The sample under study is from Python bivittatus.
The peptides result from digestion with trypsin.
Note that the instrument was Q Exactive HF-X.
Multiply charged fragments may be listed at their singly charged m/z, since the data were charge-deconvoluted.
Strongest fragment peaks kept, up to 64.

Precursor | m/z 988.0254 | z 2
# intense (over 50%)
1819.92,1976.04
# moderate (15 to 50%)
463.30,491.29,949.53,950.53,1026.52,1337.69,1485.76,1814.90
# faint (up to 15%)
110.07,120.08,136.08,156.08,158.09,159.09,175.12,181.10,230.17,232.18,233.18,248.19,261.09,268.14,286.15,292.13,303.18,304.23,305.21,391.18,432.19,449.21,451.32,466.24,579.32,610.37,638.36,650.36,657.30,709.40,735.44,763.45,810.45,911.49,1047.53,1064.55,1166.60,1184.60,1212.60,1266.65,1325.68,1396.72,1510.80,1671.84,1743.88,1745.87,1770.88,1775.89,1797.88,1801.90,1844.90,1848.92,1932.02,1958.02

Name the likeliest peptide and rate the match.
[TMTpro]-WFATTDWIAIYQR
How sure: 99%

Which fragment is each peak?
175.12 [y(1)]; 303.18 [y(2)]; 466.24 [y(3)]; 579.32 [y(4)]; 650.36 [y(5)]; 763.45 [y(6)]; 949.53 [y(7)]; 1064.55 [y(8)]; 1266.65 [y(10)]; 1337.69 [y(11)]; 491.29 [b(1)]; 638.36 [b(2)]; 709.40 [b(3)]; 810.45 [b(4)]; 911.49 [b(5)]; 1026.52 [b(6)]; 1212.60 [b(7)]; 1325.68 [b(8)]; 1396.72 [b(9)]; 158.09 [y(1)-NH3]; 286.15 [y(2)-NH3]; 449.21 [y(3)-NH3]; 1047.53 [y(8)-NH3]; 463.30 [a(1)]; 610.37 [a(2)]; 1184.60 [a(7)]; 120.08 [immonium F]; 136.08 [immonium Y]; 159.09 [immonium W]; 305.21 [intact tag]

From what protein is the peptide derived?
cAMP-dependent protein kinase (PRKACB, A0A9F2KV42), residues 344 to 356 (other genes whose proteins hold it: 1).

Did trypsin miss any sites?
Missed cleavages: none.

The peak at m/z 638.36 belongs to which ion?
m/z 638.36: b(2), the first 2 residues (WF), charge 1+.

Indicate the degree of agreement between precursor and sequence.
The theoretical value, m/z 988.0235, yields a relative error of +1.9 ppm.